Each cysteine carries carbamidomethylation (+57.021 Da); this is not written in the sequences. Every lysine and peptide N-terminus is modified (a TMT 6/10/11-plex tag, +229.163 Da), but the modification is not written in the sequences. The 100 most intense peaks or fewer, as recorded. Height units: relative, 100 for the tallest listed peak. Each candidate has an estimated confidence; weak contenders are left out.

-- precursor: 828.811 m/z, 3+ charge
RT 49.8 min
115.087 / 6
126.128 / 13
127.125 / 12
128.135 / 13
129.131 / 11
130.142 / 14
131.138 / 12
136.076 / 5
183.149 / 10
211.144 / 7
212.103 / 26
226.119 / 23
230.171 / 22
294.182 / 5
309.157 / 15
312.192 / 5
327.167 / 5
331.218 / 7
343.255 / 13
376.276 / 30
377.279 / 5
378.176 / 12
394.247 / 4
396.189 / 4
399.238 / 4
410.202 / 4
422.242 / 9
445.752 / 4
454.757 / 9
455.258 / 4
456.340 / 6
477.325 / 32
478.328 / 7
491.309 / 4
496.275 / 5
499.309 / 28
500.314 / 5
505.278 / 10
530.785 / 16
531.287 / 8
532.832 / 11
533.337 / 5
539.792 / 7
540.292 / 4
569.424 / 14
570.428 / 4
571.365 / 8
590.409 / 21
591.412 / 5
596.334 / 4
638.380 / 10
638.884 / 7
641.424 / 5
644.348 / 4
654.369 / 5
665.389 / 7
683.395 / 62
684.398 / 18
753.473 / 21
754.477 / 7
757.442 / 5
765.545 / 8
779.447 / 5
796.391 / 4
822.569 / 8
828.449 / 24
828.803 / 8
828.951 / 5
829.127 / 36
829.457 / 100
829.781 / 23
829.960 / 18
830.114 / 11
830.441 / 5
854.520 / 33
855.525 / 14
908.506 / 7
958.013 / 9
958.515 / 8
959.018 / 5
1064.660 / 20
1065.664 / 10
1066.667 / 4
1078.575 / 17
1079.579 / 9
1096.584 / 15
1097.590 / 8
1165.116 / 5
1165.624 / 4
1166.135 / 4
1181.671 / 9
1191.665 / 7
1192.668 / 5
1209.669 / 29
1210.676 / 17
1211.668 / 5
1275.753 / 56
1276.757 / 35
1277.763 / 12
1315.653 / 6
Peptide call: TPAPSPQTSIPNPITYLTK
How sure: 99%
Formula: C108[13C]8H188N24[15N]2O33
Monoisotopic mass: 2483.4041 Da
Intensity explained: 63%
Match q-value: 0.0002
Observed mass: 2483.411 Da
Fragment assignments: 376.28 y1; 477.33 y2; 590.41 y3; 753.47 y4; 854.52 y5; 1064.66 y7; 532.83 y7^2+; 1275.75 y9; 638.38 y9^2+; 331.22 b1; 499.31 b3; 683.40 b5; 908.51 b7; 1096.58 b9; 1209.67 b10; 665.39 b5-18; 1078.58 b9-18; 1191.67 b10-18; 1181.67 a10; 183.15 internal IP-28; 211.14 internal IP; 212.10 internal PN; 226.12 internal PQ; 294.18 internal PIT-18; 309.16 internal PNP; 312.19 internal PIT; 327.17 internal PQT; 410.20 internal PSPQ; 422.24 internal IPNP; 136.08 imm Y; 230.17 intact tag; 126.13 tag reporter; 127.13 tag reporter; 128.14 tag reporter; 129.13 tag reporter; 130.14 tag reporter; 131.14 tag reporter; 377.28 y1 isotope; 478.33 y2 isotope; 500.31 b3 isotope; 533.34 y7^2+ isotope; 591.41 y3 isotope; 638.88 y9^2+ isotope; 684.40 b5 isotope; 754.48 y4 isotope; 855.53 y5 isotope; 1065.66 y7 isotope; 1066.67 y7 2nd isotope; 1079.58 b9-18 isotope; 1097.59 b9 isotope; 1192.67 b10-18 isotope; 1210.68 b10 isotope; 1211.67 b10 2nd isotope; 1276.76 y9 isotope; 1277.76 y9 2nd isotope

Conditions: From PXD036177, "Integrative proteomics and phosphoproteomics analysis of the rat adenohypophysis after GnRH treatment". In terms of species, the sample is from Rattus norvegicus. Sample conditions: material: adenohypophysis; multiplexed conditions: negative control and GnRH (gonadorelin) treated. Cleaved with trypsin. Peptides were fragmented with HCD and the spectra were recorded on Q Exactive HF.